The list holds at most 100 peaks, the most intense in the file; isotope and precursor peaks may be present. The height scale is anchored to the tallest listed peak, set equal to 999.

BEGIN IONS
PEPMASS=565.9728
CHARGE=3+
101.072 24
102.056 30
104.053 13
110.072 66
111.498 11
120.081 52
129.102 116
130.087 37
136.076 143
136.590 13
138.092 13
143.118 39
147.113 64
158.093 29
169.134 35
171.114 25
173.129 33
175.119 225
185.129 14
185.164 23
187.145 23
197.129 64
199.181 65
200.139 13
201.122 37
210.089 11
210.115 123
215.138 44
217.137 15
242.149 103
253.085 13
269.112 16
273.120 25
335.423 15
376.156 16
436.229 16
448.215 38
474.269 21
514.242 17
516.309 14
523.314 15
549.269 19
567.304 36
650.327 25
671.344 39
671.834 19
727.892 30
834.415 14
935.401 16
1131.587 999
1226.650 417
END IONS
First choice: AGLIDPVIGRDDEVAR
Probability correct: 90%
Formula: C72H122N22O25; Precursor mass error: +0.8 ppm; Share of listed intensity explained: 28%; Bond coverage: 5 of 15; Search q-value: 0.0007; Protein match: ATP-dependent Clp protease ATP-binding subunit ClpE (clpE, O31673); Taxon: Bacillus subtilis; Precursor neutral mass: 1694.897 Da; Order not fixed by the main ion series: A1-L3, P6-D12, E13-A15
Peak annotations:
101.072 → a(2)
102.056 → immonium E
158.093 → y(1)-NH3
175.119 → y(1)
242.149 → b(3)
474.269 → y(4)
671.344 → y(12)(2+)
727.892 → y(13)(2+)
1226.650 → y(11)

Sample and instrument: Organism of origin: Bacillus subtilis subsp. subtilis str. 168. Recorded for this sample: strain: 168. Peptides were produced with trypsin as the protease. Measurements were performed with Q Exactive as the instrument.